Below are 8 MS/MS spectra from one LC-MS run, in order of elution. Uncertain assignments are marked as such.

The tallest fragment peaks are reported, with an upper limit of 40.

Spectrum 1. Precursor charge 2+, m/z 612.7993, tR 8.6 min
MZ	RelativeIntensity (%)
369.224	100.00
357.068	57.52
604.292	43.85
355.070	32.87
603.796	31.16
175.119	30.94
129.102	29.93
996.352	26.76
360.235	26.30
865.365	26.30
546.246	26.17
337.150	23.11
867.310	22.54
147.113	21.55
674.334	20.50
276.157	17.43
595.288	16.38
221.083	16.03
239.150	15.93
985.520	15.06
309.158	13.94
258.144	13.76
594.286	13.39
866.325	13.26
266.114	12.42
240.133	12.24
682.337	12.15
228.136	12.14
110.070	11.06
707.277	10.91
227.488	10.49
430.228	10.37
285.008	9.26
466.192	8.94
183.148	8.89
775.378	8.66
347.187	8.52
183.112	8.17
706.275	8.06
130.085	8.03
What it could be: no peptide assigned

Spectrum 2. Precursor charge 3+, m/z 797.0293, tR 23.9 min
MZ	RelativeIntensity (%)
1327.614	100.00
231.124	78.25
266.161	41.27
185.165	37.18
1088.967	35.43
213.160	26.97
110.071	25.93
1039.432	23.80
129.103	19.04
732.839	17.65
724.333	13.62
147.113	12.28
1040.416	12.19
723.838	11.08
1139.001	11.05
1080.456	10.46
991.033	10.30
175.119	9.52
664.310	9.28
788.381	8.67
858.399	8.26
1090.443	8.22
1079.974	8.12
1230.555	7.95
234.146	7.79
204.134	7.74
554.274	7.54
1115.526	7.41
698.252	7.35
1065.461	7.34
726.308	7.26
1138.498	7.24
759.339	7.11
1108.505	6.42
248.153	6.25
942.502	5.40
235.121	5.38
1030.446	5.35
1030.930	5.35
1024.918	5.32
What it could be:
  LVVSGADRDGEGLSSQC[+57.0215]EC[+57.0215]SIK + a sodium ion in place of a proton (+21.982 Da) (site open), 40%
Assignments: {"y1-H2O": 129.103, "y1": 147.113, "a2": 185.165, "b2": 213.160, "y20^3": 726.308, "y21^3": 759.339, "y19^2": 1039.432, "y20-NH3^2": 1080.456, "y20^2": 1088.967, "y21^2": 1138.498, "y21^2+i": 1139.001}

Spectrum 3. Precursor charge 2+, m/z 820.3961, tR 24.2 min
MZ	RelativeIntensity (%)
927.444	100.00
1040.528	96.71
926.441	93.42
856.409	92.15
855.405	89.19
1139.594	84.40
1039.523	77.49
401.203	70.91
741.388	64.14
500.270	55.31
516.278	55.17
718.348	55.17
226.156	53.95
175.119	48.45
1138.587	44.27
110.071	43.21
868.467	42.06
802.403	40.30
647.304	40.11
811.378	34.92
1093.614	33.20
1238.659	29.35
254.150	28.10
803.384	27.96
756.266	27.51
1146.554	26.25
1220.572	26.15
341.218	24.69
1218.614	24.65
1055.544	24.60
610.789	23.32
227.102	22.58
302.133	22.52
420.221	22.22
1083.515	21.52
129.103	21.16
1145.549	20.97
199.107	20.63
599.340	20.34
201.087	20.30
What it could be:
  C[+39.9949]SATGSPKPTIHWSK, 35%
Assignments: {"H immonium": 110.071, "y1-H2O": 129.103, "y3": 420.221, "b12^2": 610.789, "y7": 868.467, "b11": 1083.515, "y9": 1093.614, "b12": 1220.572}

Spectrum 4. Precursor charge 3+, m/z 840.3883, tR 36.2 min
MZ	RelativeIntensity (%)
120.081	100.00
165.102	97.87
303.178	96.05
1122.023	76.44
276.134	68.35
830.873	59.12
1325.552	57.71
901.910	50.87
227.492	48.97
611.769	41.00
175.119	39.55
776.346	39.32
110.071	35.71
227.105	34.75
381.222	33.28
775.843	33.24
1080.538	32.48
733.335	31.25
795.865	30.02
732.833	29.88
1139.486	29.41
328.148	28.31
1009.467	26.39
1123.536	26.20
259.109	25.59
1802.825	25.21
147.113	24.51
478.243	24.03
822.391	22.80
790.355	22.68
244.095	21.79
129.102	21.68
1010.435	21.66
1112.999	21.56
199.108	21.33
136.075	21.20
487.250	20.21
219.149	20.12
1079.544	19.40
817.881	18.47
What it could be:
  FQPETLPDHKWEMC[+57.0215]TSIDQR selected as M+1, 90%
Elemental formula: C109H164N30O35S2
Assignments: {"H immonium": 110.071, "F immonium": 120.081, "y1": 175.119, "internal PE-CO": 199.108, "internal PE": 227.105, "internal DQ": 244.095, "b2-NH3": 259.109, "b2": 276.134, "y2": 303.178, "internal PDHK": 478.243, "y12^2": 795.865, "y14^2": 901.910, "y8": 1010.435, "y18-H2O^2": 1112.999, "y18^2": 1122.023, "y9": 1139.486, "y10": 1325.552, "y14": 1802.825}

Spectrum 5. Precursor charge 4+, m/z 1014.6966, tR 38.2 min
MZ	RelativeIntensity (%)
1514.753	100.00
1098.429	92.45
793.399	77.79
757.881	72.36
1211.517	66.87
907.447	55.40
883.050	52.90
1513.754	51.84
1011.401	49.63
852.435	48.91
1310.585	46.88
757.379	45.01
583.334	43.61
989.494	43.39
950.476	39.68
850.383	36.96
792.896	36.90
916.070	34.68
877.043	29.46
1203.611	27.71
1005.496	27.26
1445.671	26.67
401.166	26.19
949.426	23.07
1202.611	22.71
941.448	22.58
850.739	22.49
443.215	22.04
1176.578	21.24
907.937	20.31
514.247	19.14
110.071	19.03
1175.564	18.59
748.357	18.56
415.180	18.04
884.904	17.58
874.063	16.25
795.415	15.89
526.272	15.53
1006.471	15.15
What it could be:
  KGDRS[+79.9663]PEPGQTWTHEVFSSHSSEVVLSGDDEEYQR, 45%
Assignments: {"H immonium": 110.071, "b5-H3PO4": 526.272, "b23^3": 883.050, "b24^3": 916.070, "y8": 1011.401, "y9": 1098.429, "y10": 1211.517, "y11": 1310.585}

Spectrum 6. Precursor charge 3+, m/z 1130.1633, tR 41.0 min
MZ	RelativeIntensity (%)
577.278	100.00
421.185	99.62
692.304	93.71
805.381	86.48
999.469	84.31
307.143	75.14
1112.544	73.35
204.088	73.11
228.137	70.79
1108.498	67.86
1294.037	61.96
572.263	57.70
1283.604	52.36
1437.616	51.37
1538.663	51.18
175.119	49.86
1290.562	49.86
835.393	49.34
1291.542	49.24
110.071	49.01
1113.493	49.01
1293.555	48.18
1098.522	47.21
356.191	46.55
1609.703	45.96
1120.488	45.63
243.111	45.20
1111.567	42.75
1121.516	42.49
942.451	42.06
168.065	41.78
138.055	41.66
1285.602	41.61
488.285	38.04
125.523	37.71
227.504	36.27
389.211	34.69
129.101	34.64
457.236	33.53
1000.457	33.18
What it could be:
  INQTDTKPVQM[+15.9949]MNMEATFC[+57.0215]MGHIDGVNC[+57.0215]K selected as M+2, 35%
  INQTDTKPVQMM[+15.9949]NMEATFC[+57.0215]MGHIDGVNC[+57.0215]K selected as M+2, 25%
  INQTDTKPVQM[+15.9949]MN[+0.9840]MEATFC[+57.0215]MGHIDGVNC[+57.0215]K selected as M+1, 10%
  INQTDTKPVQMMNM[+15.9949]EATFC[+57.0215]MGHIDGVNC[+57.0215]K selected as M+2, 10%
Assignments (best match): {"H immonium": 110.071, "y1-H2O": 129.101, "b2": 228.137, "internal NQ": 243.111, "y2": 307.143, "b3": 356.191, "y3": 421.185, "b4": 457.236, "b5": 572.263, "y5": 577.278, "y6": 692.304, "y7": 805.381, "y8": 942.451, "y9": 999.469, "y10-NH3": 1113.493, "b19-NH3^2": 1120.488, "y11": 1290.562, "b22^2": 1291.542, "y22^2": 1293.555, "y12": 1437.616, "y13": 1538.663, "y14": 1609.703}

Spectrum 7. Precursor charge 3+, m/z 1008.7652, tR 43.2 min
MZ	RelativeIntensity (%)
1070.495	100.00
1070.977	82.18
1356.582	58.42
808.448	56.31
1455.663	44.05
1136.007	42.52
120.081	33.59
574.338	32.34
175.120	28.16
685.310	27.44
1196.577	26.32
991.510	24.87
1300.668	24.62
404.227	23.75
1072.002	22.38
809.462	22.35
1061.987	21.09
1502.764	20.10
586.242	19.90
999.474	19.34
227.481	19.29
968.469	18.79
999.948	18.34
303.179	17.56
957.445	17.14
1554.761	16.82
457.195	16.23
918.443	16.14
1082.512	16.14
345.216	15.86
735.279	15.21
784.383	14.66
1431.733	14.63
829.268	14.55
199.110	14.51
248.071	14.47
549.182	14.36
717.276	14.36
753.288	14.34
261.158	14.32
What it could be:
  N[+0.9840]GFSC[+57.0215]SVMPETEEVVC[+57.0215]NNC[+57.0215]PHGITGAR selected as M+1, 85%
Elemental formula: C122H191N37O45S4
Assignments: {"F immonium": 120.081, "y1": 175.120, "internal SC[+57.0215]": 248.071, "y3": 303.179, "y4": 404.227, "internal PETE": 457.195, "b5-H2O": 549.182, "y6": 574.338, "internal PETEE": 586.242, "internal PETEEV": 685.310, "b7-H2O": 735.279, "b7": 753.288, "y8": 808.448, "y17^2": 957.445, "y9": 968.469, "y19-NH3^2": 1061.987, "y19^2": 1070.495, "y10": 1082.512, "y20^2": 1136.007, "y11": 1196.577, "y12": 1356.582, "y13": 1455.663}

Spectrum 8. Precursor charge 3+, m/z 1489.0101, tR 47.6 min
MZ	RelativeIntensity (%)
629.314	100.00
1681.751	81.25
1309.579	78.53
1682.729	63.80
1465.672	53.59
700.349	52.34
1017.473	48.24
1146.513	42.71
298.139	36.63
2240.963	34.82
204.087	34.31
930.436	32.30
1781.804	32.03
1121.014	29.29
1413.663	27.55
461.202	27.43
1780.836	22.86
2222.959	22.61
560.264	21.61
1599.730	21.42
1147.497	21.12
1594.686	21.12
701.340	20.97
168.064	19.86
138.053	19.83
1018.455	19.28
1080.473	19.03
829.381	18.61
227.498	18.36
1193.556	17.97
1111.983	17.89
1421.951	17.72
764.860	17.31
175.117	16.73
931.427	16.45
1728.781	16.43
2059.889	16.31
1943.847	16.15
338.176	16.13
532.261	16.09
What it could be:
  AEPSPSREPELGYSVETTEYPEAYVSEGVYESTEAPGHYR selected as M+2, 99%
Elemental formula: C196H284N48O72
Assignments: {"y1": 175.117, "b3": 298.139, "y2": 338.176, "internal YPEA": 461.202, "y4": 532.261, "y5": 629.314, "y6": 700.349, "y7": 829.381, "y8": 930.436, "y9": 1017.473, "y20-H2O^2": 1111.983, "y20^2": 1121.014, "y10": 1146.513, "b11": 1193.556, "y11": 1309.579, "b13": 1413.663, "y13": 1465.672, "y14": 1594.686, "y15": 1681.751, "b16": 1728.781, "y16": 1780.836, "y17": 1943.847, "y20-H2O": 2222.959}

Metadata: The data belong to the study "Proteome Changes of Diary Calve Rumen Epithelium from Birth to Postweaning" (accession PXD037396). Organism(s): Bos taurus. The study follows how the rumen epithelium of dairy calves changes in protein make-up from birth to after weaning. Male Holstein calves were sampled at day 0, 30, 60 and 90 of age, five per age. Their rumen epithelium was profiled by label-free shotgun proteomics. Conditions of this sample: strain: Holstein; material: rumen epithelium. enzyme=trypsin. Note that the data were acquired on Q Exactive HF with HCD fragmentation.